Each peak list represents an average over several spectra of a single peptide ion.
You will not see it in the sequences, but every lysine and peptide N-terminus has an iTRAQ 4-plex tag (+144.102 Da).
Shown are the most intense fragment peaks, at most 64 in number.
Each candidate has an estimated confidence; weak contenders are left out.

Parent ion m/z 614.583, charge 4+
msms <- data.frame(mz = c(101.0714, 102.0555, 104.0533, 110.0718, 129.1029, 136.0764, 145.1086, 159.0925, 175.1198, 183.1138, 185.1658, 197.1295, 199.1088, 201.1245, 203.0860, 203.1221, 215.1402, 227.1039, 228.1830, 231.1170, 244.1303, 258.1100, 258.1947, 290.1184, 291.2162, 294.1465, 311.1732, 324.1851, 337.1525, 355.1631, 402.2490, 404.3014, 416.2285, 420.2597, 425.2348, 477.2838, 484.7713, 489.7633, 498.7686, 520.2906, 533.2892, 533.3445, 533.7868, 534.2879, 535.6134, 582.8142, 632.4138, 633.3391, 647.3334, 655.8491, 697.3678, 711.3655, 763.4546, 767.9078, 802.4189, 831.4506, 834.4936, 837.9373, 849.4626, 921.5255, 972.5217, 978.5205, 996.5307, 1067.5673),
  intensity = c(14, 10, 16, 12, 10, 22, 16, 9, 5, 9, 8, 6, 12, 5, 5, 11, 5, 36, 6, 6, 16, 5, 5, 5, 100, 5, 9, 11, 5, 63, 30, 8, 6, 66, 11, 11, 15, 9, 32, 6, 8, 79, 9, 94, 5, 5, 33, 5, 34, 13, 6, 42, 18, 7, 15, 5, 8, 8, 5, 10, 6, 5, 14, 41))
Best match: DKDTTFAPEQISAMVLEK (confident)
Monoisotopic mass: 2454.3041 Da
Intensity explained: 81%
Bond coverage: 14 of 17
Annotation: 291.22 y1, 420.26 y2, 533.34 y3, 632.41 y4, 763.45 y5, 834.49 y6, 921.53 y7, 324.19 b3^2, 849.46 b5, 425.23 b5^2, 996.53 b6, 498.77 b6^2, 1067.57 b7, 534.29 b7^2, 582.81 b8^2, 647.33 b9^2, 711.37 b10^2, 767.91 b11^2, 402.25 y2-18, 831.45 b5-18, 416.23 b5-18^2, 978.52 b6-18, 489.76 b6-18^2, 802.42 b12-18^2, 837.94 b13-18^2, 183.11 internal-IS-18, 199.11 internal-PE-28, 201.12 internal-IS, 203.09 internal-AM, 203.12 internal-MV-28, 227.10 internal-PE, 231.12 internal-MV, 258.11 internal-EQ, 290.12 internal-SAM, 337.15 internal-PEQ-18, 355.16 internal-PEQ, 101.07 immonium Q, 102.06 immonium E, 104.05 immonium M, 145.11 intact tag

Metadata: Organism: Plasmodium falciparum. MS2 fragmentation method: HCD.